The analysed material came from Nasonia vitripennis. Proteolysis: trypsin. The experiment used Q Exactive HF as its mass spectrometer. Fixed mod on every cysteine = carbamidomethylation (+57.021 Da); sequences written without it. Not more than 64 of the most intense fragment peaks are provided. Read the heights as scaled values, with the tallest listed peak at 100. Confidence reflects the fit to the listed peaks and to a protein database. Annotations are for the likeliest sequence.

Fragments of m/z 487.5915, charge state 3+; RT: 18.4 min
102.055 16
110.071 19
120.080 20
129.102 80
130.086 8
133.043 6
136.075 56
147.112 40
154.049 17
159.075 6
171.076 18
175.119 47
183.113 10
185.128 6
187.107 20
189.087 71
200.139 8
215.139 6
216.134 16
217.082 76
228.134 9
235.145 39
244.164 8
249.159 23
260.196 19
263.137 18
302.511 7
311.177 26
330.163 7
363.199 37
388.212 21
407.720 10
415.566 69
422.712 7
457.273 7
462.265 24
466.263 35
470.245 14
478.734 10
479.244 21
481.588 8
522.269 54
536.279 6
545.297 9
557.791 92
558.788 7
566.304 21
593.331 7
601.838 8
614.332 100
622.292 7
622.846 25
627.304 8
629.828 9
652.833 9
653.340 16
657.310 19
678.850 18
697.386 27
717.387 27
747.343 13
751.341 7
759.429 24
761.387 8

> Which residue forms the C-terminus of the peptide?
It is arginine (R).

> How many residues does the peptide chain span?
12 amino acid residues.

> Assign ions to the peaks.
175.12 [y1], 522.27 [y4], 388.21 [y6 2+], 466.26 [y7 2+], 566.30 [y9 2+], 622.85 [y10 2+], 415.57 [y10 3+], 217.08 [b2], 330.16 [b3], 470.25 [b8 2+], 557.79 [y9-NH3 2+], 614.33 [y10-NH3 2+], 678.85 [y11-NH3 2+], 189.09 [a2], 481.59 [precursor-H2O 3+], 185.13 [LA internal], 102.06 [immonium E], 136.08 [immonium Y]

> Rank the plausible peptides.
SELAERPRPSYR - firm, 99%